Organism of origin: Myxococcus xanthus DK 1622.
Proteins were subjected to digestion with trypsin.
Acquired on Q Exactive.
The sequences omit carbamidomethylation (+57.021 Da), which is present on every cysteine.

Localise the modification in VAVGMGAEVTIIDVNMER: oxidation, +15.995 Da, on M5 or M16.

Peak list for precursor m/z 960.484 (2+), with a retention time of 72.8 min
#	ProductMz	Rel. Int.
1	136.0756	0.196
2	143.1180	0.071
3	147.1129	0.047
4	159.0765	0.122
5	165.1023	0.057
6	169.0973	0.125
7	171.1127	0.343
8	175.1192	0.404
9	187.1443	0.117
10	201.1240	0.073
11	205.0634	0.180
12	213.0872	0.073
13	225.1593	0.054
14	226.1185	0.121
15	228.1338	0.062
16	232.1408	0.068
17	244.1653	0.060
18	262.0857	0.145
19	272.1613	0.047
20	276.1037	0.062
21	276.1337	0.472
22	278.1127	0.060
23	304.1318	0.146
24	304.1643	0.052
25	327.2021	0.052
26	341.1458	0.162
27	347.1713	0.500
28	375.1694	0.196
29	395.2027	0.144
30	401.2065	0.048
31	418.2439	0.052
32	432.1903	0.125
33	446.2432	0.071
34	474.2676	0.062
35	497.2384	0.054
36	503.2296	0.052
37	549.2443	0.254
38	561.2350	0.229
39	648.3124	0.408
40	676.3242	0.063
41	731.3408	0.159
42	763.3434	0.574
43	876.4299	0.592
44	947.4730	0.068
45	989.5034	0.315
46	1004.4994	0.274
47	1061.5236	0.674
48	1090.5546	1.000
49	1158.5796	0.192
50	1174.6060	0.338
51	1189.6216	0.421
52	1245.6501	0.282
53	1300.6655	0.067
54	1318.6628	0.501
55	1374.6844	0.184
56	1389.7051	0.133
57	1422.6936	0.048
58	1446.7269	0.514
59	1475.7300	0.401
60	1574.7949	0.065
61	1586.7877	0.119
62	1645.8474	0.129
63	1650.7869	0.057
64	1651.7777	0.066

The modification sits at M5, so the peptide is VAVGM[Oxidation]GAEVTIIDVNMER. Placement on M5 fits y6 at 763.3434, y7 at 876.4299 and y9 at 1090.5546; placement on M16 does not.

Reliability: 99%
Assignments: {"143.12": "a2", "171.11": "b2", "175.12": "y1", "201.12": "internal VT", "205.06": "internal GM[Oxidation]", "228.13": "internal AVG", "262.09": "internal GM[Oxidation]G", "276.10": "internal M[Oxidation]GA", "304.13": "internal VGM[Oxidation]", "304.16": "y2", "327.20": "b4", "375.17": "internal AVGM[Oxidation]", "401.21": "internal AEVT", "549.24": "y4", "648.31": "y5", "731.34": "b8", "763.34": "y6", "876.43": "y7", "989.50": "y8", "1090.55": "y9", "1189.62": "y10", "1300.67": "y11-H2O", "1318.66": "y11", "1389.71": "y12", "1446.73": "y13", "1586.79": "y15-CH4SO", "1650.79": "y15", "1651.78": "y15 isotope"}